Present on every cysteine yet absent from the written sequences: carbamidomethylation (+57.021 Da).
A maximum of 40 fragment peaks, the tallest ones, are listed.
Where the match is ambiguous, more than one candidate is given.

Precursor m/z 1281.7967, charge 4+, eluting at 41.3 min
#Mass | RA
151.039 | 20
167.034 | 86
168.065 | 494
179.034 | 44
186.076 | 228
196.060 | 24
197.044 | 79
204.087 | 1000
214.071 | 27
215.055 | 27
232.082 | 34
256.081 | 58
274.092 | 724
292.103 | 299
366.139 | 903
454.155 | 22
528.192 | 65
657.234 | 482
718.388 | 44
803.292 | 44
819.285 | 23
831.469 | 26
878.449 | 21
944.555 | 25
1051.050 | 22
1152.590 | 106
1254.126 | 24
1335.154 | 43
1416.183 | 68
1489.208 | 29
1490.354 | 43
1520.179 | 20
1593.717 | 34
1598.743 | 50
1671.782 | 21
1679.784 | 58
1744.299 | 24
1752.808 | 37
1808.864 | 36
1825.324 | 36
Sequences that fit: unidentified

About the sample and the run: Sample details: material: plasma. Digest: trypsin. The method of fragmentation was HCD.